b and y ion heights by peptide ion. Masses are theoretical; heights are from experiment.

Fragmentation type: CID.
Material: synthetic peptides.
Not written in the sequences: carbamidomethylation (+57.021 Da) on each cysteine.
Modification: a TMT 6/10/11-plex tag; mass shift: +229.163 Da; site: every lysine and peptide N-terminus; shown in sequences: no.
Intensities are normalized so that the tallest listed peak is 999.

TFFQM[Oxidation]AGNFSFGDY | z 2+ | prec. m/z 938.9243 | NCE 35
331.218 34 b1
354.130 51 y3
478.286 85 b2
501.198 136 y4
588.230 390 y5
625.355 169 b3
735.298 999 y6
753.413 423 b4
849.341 440 y7
900.449 339 b5
906.363 152 y8
971.486 322 b6
977.400 136 y9
1028.507 136 b7
1124.435 102 y10
1142.550 271 b8
1252.494 68 y11
1289.619 542 b9
1376.651 186 b10
1399.562 34 y12
1523.719 51 b11

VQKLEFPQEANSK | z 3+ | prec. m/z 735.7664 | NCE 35
329.239 50 b1
376.276 70 y1
407.781 80 b3++
457.297 30 b2
463.308 150 y2
464.323 110 b4++
501.775 230 y7++
528.845 999 b5++
575.309 90 y8++
577.351 220 y3
602.379 909 b6++
648.388 280 y4
650.905 60 b7++
714.934 240 b8++
777.430 160 y5
779.456 450 b9++
814.974 170 b10++
871.996 100 b11++
875.001 60 y11++
905.489 50 y6
915.512 60 b12++
927.639 30 b4
939.030 180 y12++
1002.542 490 y7
1056.682 120 b5
1149.610 180 y8
1203.750 220 b6
1278.653 30 y9
1391.737 20 y10

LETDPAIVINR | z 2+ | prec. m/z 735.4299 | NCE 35
343.254 40 b1
472.297 70 b2
501.314 20 y4
573.345 20 b3
688.371 929 b4
782.488 999 y7
856.461 50 b6
897.515 20 y8
969.545 60 b7
998.563 60 y9
1068.614 50 b8
1127.605 60 y10
1181.698 20 b9
1295.741 30 b10

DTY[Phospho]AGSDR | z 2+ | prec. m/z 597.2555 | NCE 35
175.119 310 y1
253.122 20 y5++
290.146 130 y2
345.197 340 b1
374.637 30 y6++
377.178 130 y3
425.161 40 y7++
434.199 90 y4
446.245 100 b2
505.237 160 y5
689.274 180 b3
748.266 80 y6
760.312 210 b4
817.333 280 b5
849.314 270 y7
904.365 80 b6
1019.392 999 b7

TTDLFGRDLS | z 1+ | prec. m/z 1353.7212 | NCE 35
547.292 110 b3
660.377 40 b4
694.352 40 y6
807.436 999 y7
864.466 50 b6
922.463 50 y8
1020.568 150 b7
1023.511 30 y9
1135.594 589 b8
1248.679 280 b9

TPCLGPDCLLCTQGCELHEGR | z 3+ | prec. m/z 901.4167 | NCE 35
331.218 130 b1
361.183 174 y3
428.271 87 b2
450.703 43 y7++
479.214 43 y8++
498.242 391 y4
543.243 217 y9++
588.301 391 b3
593.767 130 y10++
611.326 304 y5
673.782 348 y11++
701.385 825 b4
730.324 348 y12++
740.369 348 y6
758.407 869 b5
786.867 261 y13++
855.460 521 b6
866.882 912 y14++
924.395 130 y15++
957.421 825 y8
970.487 391 b7
972.922 217 y16++
1001.432 217 y17++
1057.974 130 y18++
1085.479 391 y9
1130.517 304 b8
1137.990 87 y19++
1171.534 434 b18++
1186.527 999 y10
1236.055 348 b19++
1243.601 434 b9
1264.566 348 b20++
1346.558 434 y11
1356.685 434 b10
1459.642 304 y12
1516.716 87 b11
1572.726 174 y13
1617.764 43 b12

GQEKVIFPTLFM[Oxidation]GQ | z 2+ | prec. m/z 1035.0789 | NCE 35
351.133 20 y3
498.202 40 y4
544.293 40 b3
611.286 20 y5
630.889 250 b7++
679.416 30 b8++
729.940 180 b9++
763.436 20 y11++
786.482 340 b10++
809.386 340 y7
860.016 539 b11++
891.987 140 y13++
901.551 320 b4
933.534 320 b12++
956.455 280 y8
962.044 210 b13++
1000.619 280 b5
1069.539 40 y9
1113.703 649 b6
1260.772 999 b7
1458.872 70 b9
1525.865 30 y11
1571.956 100 b10
1719.025 60 b11

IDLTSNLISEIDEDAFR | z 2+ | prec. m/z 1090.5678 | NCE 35
322.187 10 y2
343.254 150 b1
393.224 559 y3
458.281 999 b2
508.251 220 y4
571.365 320 b3
637.294 979 y5
654.328 50 y11++
672.413 270 b4
752.321 180 y6
759.445 160 b5
865.405 370 y7
873.488 509 b6
986.572 839 b7
994.448 170 y8
1081.480 719 y9
1099.656 450 b8
1186.688 150 b9
1194.564 500 y10
1307.648 230 y11
1315.731 300 b10
1421.691 240 y12
1428.815 220 b11
1508.723 400 y13
1543.842 829 b12
1609.770 460 y14
1672.884 150 b13
1722.854 739 y15
1787.911 539 b14
1837.881 330 y16
1858.948 90 b15

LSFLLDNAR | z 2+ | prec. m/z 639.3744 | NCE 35
246.156 20 y2
343.254 210 b1
360.199 629 y3
430.286 80 b2
475.226 40 y4
577.355 140 b3
588.310 70 y5
690.439 290 b4
701.394 70 y6
803.523 200 b5
848.462 120 y7
918.550 999 b6
935.495 440 y8
1032.593 90 b7
1103.630 100 b8

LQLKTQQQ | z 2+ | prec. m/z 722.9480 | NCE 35
275.135 10 y2
343.254 190 b1
471.313 390 b2
487.795 20 y6++
504.241 20 y4
521.855 120 b5++
551.825 80 y7++
584.397 120 b3
585.884 649 b6++
649.913 999 b7++
861.499 190 y5
941.655 100 b4
974.583 180 y6
1042.703 70 b5
1102.642 290 y7
1170.761 90 b6
1298.820 20 b7

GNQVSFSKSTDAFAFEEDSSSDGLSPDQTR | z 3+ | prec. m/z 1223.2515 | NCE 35
404.225 50 y3
529.293 37 b3
616.305 75 y5
628.362 37 b4
653.880 37 b8++
697.396 25 b9++
703.337 62 y6
715.394 37 b5
747.919 37 b10++
805.433 587 b11++
811.842 12 y15++
816.421 25 y7
840.951 112 b12++
862.462 25 b6
873.442 512 y8
885.377 37 y16++
914.486 112 b13++
920.895 25 y17++
949.494 137 b7
988.469 50 y9
994.429 37 y18++
1023.538 162 b15++
1029.948 25 y19++
1075.501 100 y10
1087.461 37 y20++
1088.060 225 b16++
1137.985 37 y21++
1152.581 162 b17++
1162.533 112 y11
1181.501 112 y22++
1210.094 100 b18++
1249.566 325 y12
1253.611 50 b19++
1306.752 62 b8
1340.643 50 b21++
1360.130 25 y23++
1364.592 75 y13
1393.784 37 b9
1398.156 999 b22++
1403.646 75 y24++
1426.667 87 b23++
1477.180 37 y25++
1483.209 187 b24++
1493.635 87 y14
1494.832 50 b10
1520.697 75 y26++
1526.725 150 b25++
1570.231 25 y27++
1609.859 112 b11
1622.678 87 y15
1632.765 312 b27++
1634.260 37 y28++
1680.896 25 b12
1691.281 12 y29++
1696.794 50 b28++
1747.318 112 b29++
1769.746 87 y16
1827.964 25 b13
1840.783 62 y17
1899.001 25 b14
1987.852 25 y18